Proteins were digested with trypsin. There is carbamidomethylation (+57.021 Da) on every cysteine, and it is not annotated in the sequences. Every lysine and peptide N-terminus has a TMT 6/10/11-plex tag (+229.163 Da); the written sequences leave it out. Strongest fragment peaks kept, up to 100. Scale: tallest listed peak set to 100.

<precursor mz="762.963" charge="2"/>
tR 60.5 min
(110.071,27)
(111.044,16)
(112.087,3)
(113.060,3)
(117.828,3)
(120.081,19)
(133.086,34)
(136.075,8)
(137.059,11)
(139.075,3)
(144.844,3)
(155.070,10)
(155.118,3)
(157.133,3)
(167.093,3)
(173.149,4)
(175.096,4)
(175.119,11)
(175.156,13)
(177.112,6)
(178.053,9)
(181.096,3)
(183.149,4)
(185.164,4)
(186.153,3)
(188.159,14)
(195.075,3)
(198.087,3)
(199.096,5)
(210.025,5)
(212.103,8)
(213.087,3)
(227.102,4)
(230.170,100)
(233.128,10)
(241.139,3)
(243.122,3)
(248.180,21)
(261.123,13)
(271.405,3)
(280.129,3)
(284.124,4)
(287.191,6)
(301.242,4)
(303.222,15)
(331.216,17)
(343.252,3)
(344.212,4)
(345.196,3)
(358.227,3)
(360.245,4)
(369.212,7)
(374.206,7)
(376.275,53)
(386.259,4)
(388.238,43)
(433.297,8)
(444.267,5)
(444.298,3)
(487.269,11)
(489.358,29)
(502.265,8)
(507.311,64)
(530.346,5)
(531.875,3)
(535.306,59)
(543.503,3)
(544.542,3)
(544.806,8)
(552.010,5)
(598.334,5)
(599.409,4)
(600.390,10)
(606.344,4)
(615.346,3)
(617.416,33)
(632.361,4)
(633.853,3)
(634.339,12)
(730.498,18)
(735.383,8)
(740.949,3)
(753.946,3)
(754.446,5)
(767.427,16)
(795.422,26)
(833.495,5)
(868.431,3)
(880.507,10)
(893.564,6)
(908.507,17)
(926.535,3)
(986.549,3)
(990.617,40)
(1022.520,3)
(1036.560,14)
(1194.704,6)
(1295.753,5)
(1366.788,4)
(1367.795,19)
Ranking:
- TGFPYIQLK: secure, 99%
Modified residues: only the fixed ones; Explained intensity: 60%; Measured neutral mass: 1523.911 Da; Order not shown by the fragments: none
Ions assigned: 376.275 [y_1], 489.358 [y_2], 617.416 [y_3], 730.498 [y_4], 893.564 [y_5], 990.617 [y_6], 1194.704 [y_8], 331.216 [b_1], 388.238 [b_2], 535.306 [b_3], 632.361 [b_4], 795.422 [b_5], 908.507 [b_6], 1036.560 [b_7], 599.409 [y_3-H2O], 600.390 [y_3-NH3], 303.222 [a_1], 360.245 [a_2], 507.311 [a_3], 767.427 [a_5], 880.507 [a_6], 754.446 [precursor-NH3²⁺], 233.128 [internal PY-CO], 261.123 [internal PY], 374.206 [internal PYI], 502.265 [internal PYIQ], 615.346 [internal PYIQL], 120.081 [imm F], 136.075 [imm Y], 230.170 [cleaved tag]